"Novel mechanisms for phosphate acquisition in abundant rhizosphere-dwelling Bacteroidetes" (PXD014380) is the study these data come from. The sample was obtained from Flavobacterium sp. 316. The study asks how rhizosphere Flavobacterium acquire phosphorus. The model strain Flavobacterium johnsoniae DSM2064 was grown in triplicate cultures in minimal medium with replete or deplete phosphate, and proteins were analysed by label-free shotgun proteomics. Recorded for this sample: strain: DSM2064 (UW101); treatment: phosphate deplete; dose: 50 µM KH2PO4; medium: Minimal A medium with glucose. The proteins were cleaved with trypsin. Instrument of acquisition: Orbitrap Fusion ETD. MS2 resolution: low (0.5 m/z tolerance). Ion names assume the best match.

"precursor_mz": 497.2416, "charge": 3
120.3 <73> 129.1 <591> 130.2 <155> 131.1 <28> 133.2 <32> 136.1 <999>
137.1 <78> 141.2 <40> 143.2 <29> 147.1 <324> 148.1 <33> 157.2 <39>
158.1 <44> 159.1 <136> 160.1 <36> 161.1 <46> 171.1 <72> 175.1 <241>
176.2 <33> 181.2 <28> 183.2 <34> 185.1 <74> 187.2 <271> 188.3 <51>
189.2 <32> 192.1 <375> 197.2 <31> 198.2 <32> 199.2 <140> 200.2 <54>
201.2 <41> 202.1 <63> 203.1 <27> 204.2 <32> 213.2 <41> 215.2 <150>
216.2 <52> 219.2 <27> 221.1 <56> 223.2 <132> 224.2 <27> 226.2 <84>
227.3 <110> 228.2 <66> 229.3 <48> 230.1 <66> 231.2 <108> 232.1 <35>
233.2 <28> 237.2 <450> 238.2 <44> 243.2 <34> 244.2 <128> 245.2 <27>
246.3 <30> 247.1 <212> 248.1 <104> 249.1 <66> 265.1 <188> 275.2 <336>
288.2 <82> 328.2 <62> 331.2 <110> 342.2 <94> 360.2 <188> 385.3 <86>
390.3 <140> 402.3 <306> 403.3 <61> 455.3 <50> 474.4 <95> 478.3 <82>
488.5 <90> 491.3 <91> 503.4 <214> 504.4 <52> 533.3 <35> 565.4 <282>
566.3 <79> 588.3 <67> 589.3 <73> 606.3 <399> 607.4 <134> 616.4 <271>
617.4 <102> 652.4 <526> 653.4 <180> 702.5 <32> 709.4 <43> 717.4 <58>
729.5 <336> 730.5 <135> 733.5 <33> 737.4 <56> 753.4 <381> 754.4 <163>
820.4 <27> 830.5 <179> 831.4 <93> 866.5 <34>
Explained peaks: [(175.1, "y1+"), (288.2, "y2+"), (402.3, "y3+"), (565.4, "y4+"), (652.4, "y5+"), (753.4, "y6+"), (491.3, "b4+"), (606.3, "b5+"), (737.4, "b6+"), (157.2, "y1-H2O+"), (158.1, "y1-NH3+"), (385.3, "y3-NH3+"), (589.3, "b5-NH3+"), (360.2, "b3-NH3+ or b6-H2O++"), (136.1, "Y immonium"), (403.3, "y3+ 13C"), (566.3, "y4+ 13C"), (607.4, "b5+ 13C"), (653.4, "y5+ 13C"), (754.4, "y6+ 13C")]
ID: KFTNDMTSYNLR
Probability: 0.98
Theoretical neutral mass: 1488.7031 Da
Matched intensity: 35%
Source protein: TonB-dependent receptor, plug (NU08_2201, A0A444VYC0)
Residues the ladder does not order: K1-N4